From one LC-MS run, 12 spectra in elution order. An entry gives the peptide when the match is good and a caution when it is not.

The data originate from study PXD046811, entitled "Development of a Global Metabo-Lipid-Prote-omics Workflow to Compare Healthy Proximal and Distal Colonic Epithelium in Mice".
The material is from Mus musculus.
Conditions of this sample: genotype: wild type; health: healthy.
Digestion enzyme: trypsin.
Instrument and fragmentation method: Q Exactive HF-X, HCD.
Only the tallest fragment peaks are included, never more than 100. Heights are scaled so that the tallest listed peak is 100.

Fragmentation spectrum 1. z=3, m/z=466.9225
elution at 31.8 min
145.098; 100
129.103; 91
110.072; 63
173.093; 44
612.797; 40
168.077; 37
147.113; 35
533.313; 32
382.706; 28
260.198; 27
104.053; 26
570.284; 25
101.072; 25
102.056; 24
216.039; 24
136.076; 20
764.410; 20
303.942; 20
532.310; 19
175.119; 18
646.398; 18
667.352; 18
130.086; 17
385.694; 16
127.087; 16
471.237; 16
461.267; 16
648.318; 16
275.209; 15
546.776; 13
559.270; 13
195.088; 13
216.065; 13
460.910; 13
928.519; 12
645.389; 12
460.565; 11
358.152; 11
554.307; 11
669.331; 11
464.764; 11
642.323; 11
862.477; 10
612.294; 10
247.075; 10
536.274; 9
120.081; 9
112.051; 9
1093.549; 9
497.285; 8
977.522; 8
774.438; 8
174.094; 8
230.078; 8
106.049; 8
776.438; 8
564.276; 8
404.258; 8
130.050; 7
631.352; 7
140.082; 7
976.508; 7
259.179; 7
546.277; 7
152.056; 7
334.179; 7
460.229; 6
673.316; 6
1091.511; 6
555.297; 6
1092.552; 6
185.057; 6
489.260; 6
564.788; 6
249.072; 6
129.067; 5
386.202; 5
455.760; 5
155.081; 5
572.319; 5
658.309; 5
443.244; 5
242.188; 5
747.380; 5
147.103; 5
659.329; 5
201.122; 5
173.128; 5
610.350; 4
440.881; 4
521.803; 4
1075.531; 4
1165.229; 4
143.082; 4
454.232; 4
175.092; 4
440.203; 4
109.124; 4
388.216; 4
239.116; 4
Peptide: HGYIPGKN(+0.98)RDLK
Assignment confidence: 55%
Also possible: HGYIPGKNR(+0.98)DLK [30%]
Annotated peaks under the best match: 110.072 imm. H | 129.103 y_1-H2O | 130.086 y_1-NH3 | 136.076 imm. Y | 147.113 y_1 | 195.088 b_2 | 242.188 y_2-H2O | 260.198 y_2 | 334.179 int(GYI) | 358.152 b_3 | 443.244 a_4 | 455.760 y_8-H2O++ | 464.764 y_8++ | 471.237 b_4 | 554.307 int(PGKN(+0.98)R) | 570.284 b_10++ | 631.352 y_11++ | 669.331 int(PGKN(+0.98)RD) | 774.438 y_6 | 928.519 y_8

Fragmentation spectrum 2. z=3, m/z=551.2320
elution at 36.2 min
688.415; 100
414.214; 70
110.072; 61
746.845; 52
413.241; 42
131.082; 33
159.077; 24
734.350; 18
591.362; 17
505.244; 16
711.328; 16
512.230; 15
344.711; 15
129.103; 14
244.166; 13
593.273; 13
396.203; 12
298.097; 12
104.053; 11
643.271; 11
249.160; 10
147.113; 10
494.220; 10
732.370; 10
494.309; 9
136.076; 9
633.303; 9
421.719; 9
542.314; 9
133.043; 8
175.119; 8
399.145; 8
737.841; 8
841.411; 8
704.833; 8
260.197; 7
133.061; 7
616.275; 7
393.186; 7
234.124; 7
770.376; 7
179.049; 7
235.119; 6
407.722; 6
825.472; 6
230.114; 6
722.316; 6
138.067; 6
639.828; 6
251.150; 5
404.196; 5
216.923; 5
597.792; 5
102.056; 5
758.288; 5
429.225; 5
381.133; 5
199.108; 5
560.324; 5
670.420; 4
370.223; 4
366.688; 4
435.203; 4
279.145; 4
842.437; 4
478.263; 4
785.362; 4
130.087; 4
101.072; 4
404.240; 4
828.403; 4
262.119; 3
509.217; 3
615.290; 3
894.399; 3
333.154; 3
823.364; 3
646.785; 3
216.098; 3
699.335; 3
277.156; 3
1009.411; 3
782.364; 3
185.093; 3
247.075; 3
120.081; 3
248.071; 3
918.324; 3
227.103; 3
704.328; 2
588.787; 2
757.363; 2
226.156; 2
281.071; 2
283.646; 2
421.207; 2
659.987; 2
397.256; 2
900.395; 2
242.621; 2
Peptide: C(+57.02)HTIMN(+0.98)C(+57.02)TQTC(+57.02)PK
Assignment confidence: 98%
Also possible: none
Molecular formula: C64H106N20O23S4
Intensity explained: 26%
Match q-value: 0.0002
Order taken from the database: C1-H2, N6-C7
Annotated peaks: 101.072 imm. Q | 104.053 imm. M | 110.072 imm. H | 129.103 y_1-H2O | 130.087 y_1-NH3 | 133.043 a_1 | 147.113 y_1 | 226.156 y_2-H2O | 244.166 y_2 | 298.097 b_2 | 381.133 b_3-H2O | 399.145 b_3 | 404.196 y_3 | 494.220 b_4-H2O | 505.244 y_4 | 512.230 b_4 | 615.290 y_5-H2O | 616.275 y_5-NH3 | 633.303 y_5 | 643.271 b_5 | 734.350 y_6 | 918.324 b_7 | 1009.411 y_8

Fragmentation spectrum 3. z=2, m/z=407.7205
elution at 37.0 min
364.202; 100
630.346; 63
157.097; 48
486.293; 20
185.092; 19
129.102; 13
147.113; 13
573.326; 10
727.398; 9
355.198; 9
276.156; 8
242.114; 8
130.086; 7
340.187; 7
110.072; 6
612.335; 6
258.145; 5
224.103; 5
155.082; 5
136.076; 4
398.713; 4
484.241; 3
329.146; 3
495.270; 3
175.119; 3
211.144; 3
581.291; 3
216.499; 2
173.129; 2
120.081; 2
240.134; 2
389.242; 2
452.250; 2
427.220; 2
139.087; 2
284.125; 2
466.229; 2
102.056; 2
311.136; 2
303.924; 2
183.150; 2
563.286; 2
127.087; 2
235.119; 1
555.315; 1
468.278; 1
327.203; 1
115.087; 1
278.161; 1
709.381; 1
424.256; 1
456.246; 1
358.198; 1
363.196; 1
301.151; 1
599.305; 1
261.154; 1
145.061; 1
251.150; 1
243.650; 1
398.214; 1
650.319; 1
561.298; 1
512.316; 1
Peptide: SPGSPLEK
Assignment confidence: 99%
Also possible: none
Molecular formula: C35H59N9O13
Intensity explained: 88%
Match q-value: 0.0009
Order taken from the database: none
Annotated peaks: 102.056 imm. E | 127.087 int(PG-CO) | 129.102 y_1-H2O | 130.086 y_1-NH3 | 145.061 int(GS) | 147.113 y_1 | 155.082 int(PG) | 157.097 a_2 | 183.150 int(PL-CO) | 185.092 b_2 | 211.144 int(PL) | 224.103 b_3-H2O | 242.114 b_3 | 243.650 y_4++ | 258.145 y_2-H2O | 276.156 y_2 | 278.161 y_5-H2O++ | 301.151 a_4 | 311.136 b_4-H2O | 329.146 b_4 | 340.187 int(PLE) | 355.198 y_7-H2O++ | 364.202 y_7++ | 389.242 y_3 | 398.713 prec-H2O++ | 427.220 int(SPLE) | 452.250 int(PGSPL) | 468.278 y_4-H2O | 486.293 y_4 | 555.315 y_5-H2O | 573.326 y_5 | 581.291 int(PGSPLE) | 612.335 y_6-H2O | 630.346 y_6 | 650.319 b_7-H2O | 727.398 y_7

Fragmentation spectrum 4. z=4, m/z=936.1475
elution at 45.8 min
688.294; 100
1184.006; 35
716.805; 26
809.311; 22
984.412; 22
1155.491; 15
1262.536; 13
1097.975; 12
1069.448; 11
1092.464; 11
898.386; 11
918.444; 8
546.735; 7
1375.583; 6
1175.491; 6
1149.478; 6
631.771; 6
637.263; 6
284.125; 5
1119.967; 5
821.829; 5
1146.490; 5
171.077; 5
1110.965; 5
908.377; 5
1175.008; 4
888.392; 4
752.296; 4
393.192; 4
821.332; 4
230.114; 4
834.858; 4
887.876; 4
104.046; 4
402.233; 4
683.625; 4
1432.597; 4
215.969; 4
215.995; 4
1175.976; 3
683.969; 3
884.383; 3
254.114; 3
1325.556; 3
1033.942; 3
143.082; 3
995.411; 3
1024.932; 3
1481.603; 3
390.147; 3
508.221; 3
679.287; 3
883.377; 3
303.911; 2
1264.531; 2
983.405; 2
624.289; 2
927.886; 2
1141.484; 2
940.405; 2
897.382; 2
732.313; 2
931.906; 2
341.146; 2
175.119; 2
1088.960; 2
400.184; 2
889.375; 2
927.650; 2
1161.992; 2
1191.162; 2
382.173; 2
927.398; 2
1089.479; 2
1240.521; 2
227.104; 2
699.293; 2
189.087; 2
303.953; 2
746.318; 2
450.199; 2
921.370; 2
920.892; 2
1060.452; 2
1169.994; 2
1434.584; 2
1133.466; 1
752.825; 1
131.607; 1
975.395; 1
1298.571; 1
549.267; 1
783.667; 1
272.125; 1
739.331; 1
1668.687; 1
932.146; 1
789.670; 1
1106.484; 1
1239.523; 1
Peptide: GDP(+15.99)GFQGAHGEP(+15.99)GSRGEP(+15.99)GEP(+15.99)GTAGP(+15.99)P(+15.99)GPSVGDEDSMR
Assignment confidence: 65%
Also possible: another sequence or form [35%]
Annotated peaks: 143.082 int(P(+15.99)G-CO) | 171.077 int(P(+15.99)G) | 175.119 y_1 | 227.104 int(P(+15.99)P(+15.99)) | 230.114 int(GTA) | 254.114 int(P(+15.99)GT-H2O) | 272.125 int(P(+15.99)GT) | 284.125 int(GP(+15.99)P(+15.99)) | 341.146 int(GP(+15.99)P(+15.99)G) | 393.192 y_3 | 400.184 int(P(+15.99)GTAG) | 508.221 y_4 | 546.735 y_10++ | 631.771 y_12++ | 637.263 y_5 | 679.287 y_13-H2O++ | 688.294 y_13++ | 716.805 y_14++ | 746.318 b_8 | 752.296 y_6 | 789.670 b_25+++ | 809.311 y_7 | 834.858 b_17++ | 883.377 b_9 | 887.876 y_18++ | 908.377 y_8 | 940.405 b_10 | 975.395 b_20-H2O++ | 984.412 b_20++ | 995.411 y_9 | 1060.452 b_22-H2O++ | 1069.448 b_11 | 1092.464 y_10 | 1110.965 b_23-H2O++ | 1119.967 b_23++ | 1146.490 b_24-H2O++ | 1149.478 y_11 | 1155.491 b_24++ | 1175.008 b_25-H2O++ | 1175.491 b_25-NH3++ | 1184.006 b_25++ | 1240.521 b_26++ | 1262.536 y_12 | 1325.556 b_28++ | 1375.583 y_13 | 1432.597 y_14 | 1668.687 b_17

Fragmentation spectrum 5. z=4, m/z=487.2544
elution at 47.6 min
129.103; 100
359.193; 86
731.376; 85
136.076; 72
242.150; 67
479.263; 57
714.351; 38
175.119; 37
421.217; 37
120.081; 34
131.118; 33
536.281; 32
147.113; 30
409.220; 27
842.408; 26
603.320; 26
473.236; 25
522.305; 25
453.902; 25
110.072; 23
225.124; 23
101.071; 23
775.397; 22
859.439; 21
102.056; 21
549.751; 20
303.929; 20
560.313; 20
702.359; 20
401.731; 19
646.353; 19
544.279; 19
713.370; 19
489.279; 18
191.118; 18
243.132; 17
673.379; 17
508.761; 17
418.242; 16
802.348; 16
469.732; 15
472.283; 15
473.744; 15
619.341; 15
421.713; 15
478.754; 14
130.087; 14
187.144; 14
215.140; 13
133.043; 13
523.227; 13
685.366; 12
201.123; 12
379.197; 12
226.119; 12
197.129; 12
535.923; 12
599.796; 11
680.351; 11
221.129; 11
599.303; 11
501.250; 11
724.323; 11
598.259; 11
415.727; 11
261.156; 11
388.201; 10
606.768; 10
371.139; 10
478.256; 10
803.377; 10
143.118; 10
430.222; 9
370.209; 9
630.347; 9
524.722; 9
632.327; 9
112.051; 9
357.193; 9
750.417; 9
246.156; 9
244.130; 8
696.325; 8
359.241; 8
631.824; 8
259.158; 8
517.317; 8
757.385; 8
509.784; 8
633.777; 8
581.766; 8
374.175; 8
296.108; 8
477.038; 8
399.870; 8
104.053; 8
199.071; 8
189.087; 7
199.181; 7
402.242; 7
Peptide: SKVSDLTQAAN(+0.98)KNNDALR
Assignment confidence: 95%
Also possible: none
Molecular formula: C79H136N26O31
Intensity explained: 15%
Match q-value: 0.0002
Order taken from the database: S1-S4, D5-L6, T7-Q8, N13-D15, A16-L17
Annotated peaks: 101.071 imm. Q | 175.119 y_1 | 357.193 b_7-H2O++ | 359.241 y_3 | 402.242 b_4 | 415.727 y_7++ | 421.217 b_8-H2O++ | 421.713 b_8-NH3++ | 430.222 b_8++ | 473.236 y_8++ | 508.761 y_9++ | 544.279 y_10++ | 599.303 y_11-H2O++ | 599.796 y_11-NH3++ | 630.347 b_6 | 702.359 y_6 | 859.439 b_8

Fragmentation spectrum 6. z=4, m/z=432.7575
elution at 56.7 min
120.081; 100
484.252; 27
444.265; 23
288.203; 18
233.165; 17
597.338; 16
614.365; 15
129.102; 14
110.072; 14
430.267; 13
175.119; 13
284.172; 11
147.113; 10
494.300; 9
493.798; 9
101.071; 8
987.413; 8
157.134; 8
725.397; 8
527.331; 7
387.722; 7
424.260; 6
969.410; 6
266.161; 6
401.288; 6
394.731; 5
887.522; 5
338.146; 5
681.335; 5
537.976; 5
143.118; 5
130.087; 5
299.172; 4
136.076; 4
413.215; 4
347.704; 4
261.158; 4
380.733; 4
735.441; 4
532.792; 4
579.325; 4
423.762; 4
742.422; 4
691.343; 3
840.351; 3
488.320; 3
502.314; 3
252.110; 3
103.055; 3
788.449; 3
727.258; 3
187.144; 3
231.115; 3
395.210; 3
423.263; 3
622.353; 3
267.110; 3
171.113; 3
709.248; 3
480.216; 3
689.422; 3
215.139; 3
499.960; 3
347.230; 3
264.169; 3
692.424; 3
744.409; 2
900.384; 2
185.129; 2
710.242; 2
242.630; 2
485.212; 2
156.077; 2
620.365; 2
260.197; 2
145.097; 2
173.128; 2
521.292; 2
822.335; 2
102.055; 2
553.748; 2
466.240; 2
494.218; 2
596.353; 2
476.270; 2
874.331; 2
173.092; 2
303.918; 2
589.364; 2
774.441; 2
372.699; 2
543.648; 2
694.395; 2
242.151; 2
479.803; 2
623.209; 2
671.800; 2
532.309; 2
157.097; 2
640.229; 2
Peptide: VGGHLRPGIVQSGS(-18.01)IIR
Assignment confidence: 55%
Also possible: VGGHLRPGIVQS(-18.01)GSIIR [25%]; another sequence or form [20%]
Annotated peaks under the best match: 101.071 imm. Q | 110.072 imm. H | 129.102 a_2 | 157.097 b_2 | 175.119 y_1 | 252.110 int(GGH) | 264.169 y_5++ | 288.203 y_2 | 299.172 y_6-NH3++ | 387.722 b_8++ | 401.288 y_3 | 444.265 b_9++ | 493.798 b_10++ | 494.300 b_10++ M+1 | 527.331 y_5 | 543.648 y_16+++ | 596.353 y_6-H2O | 597.338 y_6-NH3 | 614.365 y_6 | 620.365 b_6 | 689.422 y_13++ | 725.397 y_7-NH3 | 742.422 y_7 | 774.441 b_8 | 887.522 b_9

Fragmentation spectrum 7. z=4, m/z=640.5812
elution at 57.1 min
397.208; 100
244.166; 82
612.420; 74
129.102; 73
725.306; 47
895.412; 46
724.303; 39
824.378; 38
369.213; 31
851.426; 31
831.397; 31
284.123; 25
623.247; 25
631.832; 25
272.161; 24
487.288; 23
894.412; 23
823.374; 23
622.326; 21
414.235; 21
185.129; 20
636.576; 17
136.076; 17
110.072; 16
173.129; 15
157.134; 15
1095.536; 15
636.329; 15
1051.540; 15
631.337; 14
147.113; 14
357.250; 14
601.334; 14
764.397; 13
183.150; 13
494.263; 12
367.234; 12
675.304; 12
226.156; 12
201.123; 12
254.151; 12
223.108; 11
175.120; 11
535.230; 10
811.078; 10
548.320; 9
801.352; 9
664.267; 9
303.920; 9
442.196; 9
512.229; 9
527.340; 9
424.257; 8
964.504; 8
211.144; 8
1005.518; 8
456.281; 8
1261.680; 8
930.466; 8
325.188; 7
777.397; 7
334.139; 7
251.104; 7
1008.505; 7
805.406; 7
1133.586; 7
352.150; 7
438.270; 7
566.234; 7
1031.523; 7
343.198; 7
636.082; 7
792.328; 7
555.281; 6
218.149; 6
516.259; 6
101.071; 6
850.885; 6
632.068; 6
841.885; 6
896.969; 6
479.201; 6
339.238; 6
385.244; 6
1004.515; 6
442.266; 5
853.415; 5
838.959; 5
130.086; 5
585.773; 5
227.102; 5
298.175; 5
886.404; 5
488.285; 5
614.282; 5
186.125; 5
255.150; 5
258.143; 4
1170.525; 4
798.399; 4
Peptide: KTSEANHDSSLKPLSISYNPATAK
Assignment confidence: 99%
Also possible: none
Molecular formula: C110H179N31O39
Intensity explained: 25%
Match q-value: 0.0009
Order taken from the database: S3-D8, S9-L11, P13-L14, P20-T22
Annotated peaks: 110.072 imm. H | 129.102 y_1-H2O | 130.086 y_1-NH3 | 136.076 imm. Y | 147.113 y_1 | 201.123 y_2-NH3 | 218.149 y_2 | 442.196 b_8++ | 487.288 y_5 | 585.773 b_11++ | 601.334 y_6 | 614.282 b_6-NH3 | 622.326 y_12-H2O++ | 631.337 y_12++ | 636.082 prec-H2O++++ | 636.329 prec-NH3++++ | 636.576 prec-NH3++++ M+1 | 764.397 y_7 | 777.397 y_22+++ | 798.399 b_15++ | 811.078 y_23+++ | 838.959 y_16++ | 851.426 y_8 | 964.504 y_9 | 1051.540 y_10 | 1170.525 b_11 | 1261.680 y_12

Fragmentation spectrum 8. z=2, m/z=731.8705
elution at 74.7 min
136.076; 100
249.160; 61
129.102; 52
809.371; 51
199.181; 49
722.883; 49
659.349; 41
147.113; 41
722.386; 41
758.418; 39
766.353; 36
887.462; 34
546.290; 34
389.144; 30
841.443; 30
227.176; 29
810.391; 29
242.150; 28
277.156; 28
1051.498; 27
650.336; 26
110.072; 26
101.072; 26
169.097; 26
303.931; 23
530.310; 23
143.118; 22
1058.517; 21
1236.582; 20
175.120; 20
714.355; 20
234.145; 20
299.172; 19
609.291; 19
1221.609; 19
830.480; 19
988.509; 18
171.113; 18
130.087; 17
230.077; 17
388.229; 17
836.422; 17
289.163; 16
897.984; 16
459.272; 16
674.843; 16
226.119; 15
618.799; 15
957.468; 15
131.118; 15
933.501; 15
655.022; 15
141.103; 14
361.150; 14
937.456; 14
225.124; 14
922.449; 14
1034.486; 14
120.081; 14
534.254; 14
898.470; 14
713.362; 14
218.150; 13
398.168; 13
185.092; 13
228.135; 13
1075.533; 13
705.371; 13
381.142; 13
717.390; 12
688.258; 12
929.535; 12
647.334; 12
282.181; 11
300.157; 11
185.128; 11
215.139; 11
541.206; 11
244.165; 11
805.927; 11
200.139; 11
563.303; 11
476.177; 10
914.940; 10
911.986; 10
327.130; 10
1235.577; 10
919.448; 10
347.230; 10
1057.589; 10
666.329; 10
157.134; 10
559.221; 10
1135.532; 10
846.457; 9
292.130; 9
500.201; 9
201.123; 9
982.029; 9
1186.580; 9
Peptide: ILTTN(-17.03)TWSSELSK
Assignment confidence: 35%
Also possible: another sequence or form [65%]
Annotated peaks: 129.102 y_1-H2O | 130.087 y_1-NH3 | 147.113 y_1 | 199.181 a_2 | 227.176 b_2 | 234.145 y_2 | 347.230 y_3 | 563.303 y_5 | 618.799 y_11++ | 650.336 y_6 | 666.329 y_12-H2O++ | 722.883 prec-H2O++ | 836.422 y_7 | 919.448 y_8-H2O | 937.456 y_8 | 1034.486 y_9 | 1135.532 y_10 | 1236.582 y_11

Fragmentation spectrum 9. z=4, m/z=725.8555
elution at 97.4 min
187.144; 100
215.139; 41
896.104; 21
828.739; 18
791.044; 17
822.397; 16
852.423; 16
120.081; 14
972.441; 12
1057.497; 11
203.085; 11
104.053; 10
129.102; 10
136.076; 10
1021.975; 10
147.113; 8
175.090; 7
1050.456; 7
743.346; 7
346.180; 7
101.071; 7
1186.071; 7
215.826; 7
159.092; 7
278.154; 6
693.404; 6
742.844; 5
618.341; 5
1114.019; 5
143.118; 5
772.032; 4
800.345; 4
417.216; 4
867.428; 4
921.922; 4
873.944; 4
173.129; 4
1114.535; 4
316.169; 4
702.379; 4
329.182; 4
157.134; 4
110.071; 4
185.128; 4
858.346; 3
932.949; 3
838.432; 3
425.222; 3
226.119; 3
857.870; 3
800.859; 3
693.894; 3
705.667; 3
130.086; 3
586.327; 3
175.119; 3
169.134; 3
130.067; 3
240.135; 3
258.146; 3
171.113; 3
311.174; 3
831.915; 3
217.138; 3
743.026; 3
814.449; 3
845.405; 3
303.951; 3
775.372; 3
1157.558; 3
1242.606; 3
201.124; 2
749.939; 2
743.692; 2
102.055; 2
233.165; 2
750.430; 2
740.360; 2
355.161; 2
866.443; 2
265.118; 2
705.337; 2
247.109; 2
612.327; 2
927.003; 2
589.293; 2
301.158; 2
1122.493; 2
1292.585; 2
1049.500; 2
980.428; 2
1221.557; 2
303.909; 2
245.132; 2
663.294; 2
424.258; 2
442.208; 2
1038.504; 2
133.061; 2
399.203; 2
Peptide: TLMALGSLAVTKN(+0.98)DGNYRGDPNWFMK
Assignment confidence: 85%
Also possible: TLMALGSLAVTKNDGN(+0.98)YRGDPNWFMK [10%]
Molecular formula: C128H198N34O39S2
Intensity explained: 74%
Order taken from the database: T1-L2, N13-D14, G15-D20, P21-W23
Annotated peaks under the best match: 104.053 imm. M | 120.081 imm. F | 129.102 y_1-H2O | 130.086 y_1-NH3 | 136.076 imm. Y | 143.118 int(LG-CO) | 147.113 y_1 | 157.134 int(AL-CO) | 159.092 imm. W | 171.113 int(LG) | 173.129 int(SL-CO) | 175.090 int(MA-CO) | 185.128 int(AL) | 187.144 a_2 | 201.124 int(SL) | 203.085 int(MA) | 215.139 b_2 | 217.138 int(LM-CO) | 240.135 int(LGS-H2O) | 245.132 int(LM) | 258.146 int(LGS) | 278.154 y_2 | 316.169 int(LMA) | 329.182 int(ALGS) | 346.180 b_3 | 399.203 b_4-H2O | 417.216 b_4 | 425.222 y_3 | 705.337 y_18+++ | 705.667 y_18+++ M+1 | 742.844 y_12++ | 743.026 y_19+++ | 743.346 y_12++ M+1 | 772.032 y_20+++ | 791.044 y_21+++ | 822.397 y_6 | 828.739 y_22+++ | 852.423 y_23+++ | 857.870 y_14++ | 867.428 b_17-NH3++ | 896.104 y_24+++ | 921.922 y_15++ | 972.441 y_16++ | 1021.975 y_17++ | 1057.497 y_18++ | 1157.558 y_20++ | 1186.071 y_21++ | 1242.606 y_22++

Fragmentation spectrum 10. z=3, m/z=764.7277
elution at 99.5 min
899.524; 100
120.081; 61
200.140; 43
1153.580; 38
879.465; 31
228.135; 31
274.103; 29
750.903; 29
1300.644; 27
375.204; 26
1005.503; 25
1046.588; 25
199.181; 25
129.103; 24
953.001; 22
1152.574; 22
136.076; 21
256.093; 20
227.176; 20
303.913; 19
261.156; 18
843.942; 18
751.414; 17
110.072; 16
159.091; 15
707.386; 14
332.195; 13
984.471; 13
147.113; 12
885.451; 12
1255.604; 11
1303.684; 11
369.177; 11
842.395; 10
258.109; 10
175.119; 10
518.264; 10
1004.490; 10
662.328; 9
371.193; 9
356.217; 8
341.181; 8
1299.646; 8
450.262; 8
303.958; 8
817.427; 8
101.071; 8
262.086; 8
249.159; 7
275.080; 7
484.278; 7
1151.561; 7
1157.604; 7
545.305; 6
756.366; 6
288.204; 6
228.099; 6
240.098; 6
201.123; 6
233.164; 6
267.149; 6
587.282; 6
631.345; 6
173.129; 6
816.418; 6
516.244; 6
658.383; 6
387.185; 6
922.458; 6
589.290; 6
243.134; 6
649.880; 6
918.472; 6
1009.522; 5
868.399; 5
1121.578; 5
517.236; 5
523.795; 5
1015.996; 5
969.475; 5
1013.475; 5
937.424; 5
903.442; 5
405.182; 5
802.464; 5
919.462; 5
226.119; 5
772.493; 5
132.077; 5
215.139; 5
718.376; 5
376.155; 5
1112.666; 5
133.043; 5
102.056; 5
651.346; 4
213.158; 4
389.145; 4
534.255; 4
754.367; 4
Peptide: DGTLFAWSN(+0.98)GEKVNIINVANK isolated at M+1
Assignment confidence: 90%
Also possible: none
Molecular formula: C102H159N27O33
Intensity explained: 32%
Order taken from the database: D1-T3, G10-E11, K12-I15, N17-V18
Annotated peaks: 102.056 imm. E | 120.081 imm. F | 129.103 y_1-H2O | 147.113 y_1 | 159.091 imm. W | 256.093 b_3-H2O | 261.156 y_2 | 274.103 b_3 | 332.195 y_3 | 369.177 b_4-H2O | 387.185 b_4 | 389.145 int(WSN(+0.98)) | 484.278 y_9-NH3++ | 516.244 b_5-H2O | 534.255 b_5 | 545.305 y_5 | 587.282 b_6-H2O | 649.880 y_12++ | 658.383 y_6 | 707.386 y_13++ | 750.903 y_14++ | 843.942 y_15++ | 879.465 y_16++ | 922.458 b_17-NH3++ | 953.001 y_17++ | 1009.522 y_18++ | 1015.996 b_19++ | 1112.666 y_10

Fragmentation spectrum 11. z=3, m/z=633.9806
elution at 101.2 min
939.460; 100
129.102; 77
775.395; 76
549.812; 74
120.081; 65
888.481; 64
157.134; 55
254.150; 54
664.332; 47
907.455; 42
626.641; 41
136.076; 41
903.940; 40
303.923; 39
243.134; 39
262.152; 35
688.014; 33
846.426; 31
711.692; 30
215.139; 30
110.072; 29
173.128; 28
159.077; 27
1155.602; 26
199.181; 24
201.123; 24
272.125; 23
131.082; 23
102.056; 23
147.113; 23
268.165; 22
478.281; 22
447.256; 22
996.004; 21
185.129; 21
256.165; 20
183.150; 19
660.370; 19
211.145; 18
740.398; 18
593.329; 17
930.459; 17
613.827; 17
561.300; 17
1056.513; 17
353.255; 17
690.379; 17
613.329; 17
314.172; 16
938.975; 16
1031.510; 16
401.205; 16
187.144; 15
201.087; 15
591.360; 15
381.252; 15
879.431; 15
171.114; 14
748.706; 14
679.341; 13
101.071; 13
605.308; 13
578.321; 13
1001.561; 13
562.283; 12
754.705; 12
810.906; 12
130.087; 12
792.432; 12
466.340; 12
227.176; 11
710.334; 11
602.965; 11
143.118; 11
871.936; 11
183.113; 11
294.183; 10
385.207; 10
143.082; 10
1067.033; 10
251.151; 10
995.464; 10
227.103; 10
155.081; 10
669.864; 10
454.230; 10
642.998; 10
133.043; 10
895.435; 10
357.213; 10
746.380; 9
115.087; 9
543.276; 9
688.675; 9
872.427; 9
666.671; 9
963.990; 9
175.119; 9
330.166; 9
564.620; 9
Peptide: HLNLIEC(+57.02)DYFGLEFK isolated at M+2
Assignment confidence: 85%
Also possible: another sequence or form [15%]
Molecular formula: C88H128N20O25S
Intensity explained: 18%
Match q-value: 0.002
Order taken from the database: H1-L2, N3-L4, E6-D8, G11-E13
Annotated peaks: 102.056 imm. E | 110.072 imm. H | 120.081 imm. F | 129.102 y_1-H2O | 130.087 y_1-NH3 | 133.043 imm. C(cam) | 136.076 imm. Y | 147.113 y_1 | 251.151 b_2 | 294.183 y_2 | 478.281 b_4 | 591.360 b_5 | 593.329 y_5 | 740.398 y_6 | 871.936 y_14-H2O++ | 872.427 y_14-NH3++ | 995.464 b_8

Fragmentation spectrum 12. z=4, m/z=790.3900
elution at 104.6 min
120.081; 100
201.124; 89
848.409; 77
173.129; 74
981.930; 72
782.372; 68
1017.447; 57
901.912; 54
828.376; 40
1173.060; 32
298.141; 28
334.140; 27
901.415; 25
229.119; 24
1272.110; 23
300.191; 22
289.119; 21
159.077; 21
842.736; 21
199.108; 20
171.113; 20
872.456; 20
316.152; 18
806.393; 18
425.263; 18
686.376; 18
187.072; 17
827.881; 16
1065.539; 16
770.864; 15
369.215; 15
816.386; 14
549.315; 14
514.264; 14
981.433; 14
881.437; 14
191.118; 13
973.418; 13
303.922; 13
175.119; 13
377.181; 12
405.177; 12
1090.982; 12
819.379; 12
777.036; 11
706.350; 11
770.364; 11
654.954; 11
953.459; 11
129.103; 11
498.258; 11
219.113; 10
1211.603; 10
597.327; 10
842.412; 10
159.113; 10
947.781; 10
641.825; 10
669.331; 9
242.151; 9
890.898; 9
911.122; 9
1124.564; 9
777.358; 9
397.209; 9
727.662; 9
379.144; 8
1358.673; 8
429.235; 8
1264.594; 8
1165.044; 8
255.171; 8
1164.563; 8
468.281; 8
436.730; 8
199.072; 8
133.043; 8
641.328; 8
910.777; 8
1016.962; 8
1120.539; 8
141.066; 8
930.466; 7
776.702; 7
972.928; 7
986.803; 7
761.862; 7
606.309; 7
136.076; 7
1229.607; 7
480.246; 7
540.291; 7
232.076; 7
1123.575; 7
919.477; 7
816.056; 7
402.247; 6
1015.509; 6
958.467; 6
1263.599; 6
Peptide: SLVESVPTPSMNKESNVEEEVWHFLRN isolated at M+1
Assignment confidence: 99%
Also possible: none
Molecular formula: C138H213N37O46S
Intensity explained: 42%
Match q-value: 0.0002
Order taken from the database: S1-L2, P9-M11, K13-V17, E19-V21, L25-N27
Annotated peaks: 120.081 imm. F | 173.129 a_2 | 201.124 b_2 | 298.141 int(VES-H2O) | 300.191 b_3 | 316.152 int(VES) | 402.247 y_3 | 429.235 b_4 | 436.730 y_6++ | 498.258 b_5-H2O | 549.315 y_4 | 597.327 b_6-H2O | 606.309 y_9-H2O++ | 686.376 y_5 | 782.372 y_19+++ | 816.056 y_20+++ | 816.386 y_20+++ M+1 | 842.412 b_16-NH3++ | 848.409 y_21+++ | 872.456 y_6 | 881.437 y_22+++ | 953.459 y_24+++ | 958.467 y_15++ | 1015.509 y_16++ | 1173.060 y_19++ | 1211.603 y_9-H2O | 1229.607 y_9 | 1263.599 y_21-NH3++ | 1272.110 y_21++ | 1358.673 y_10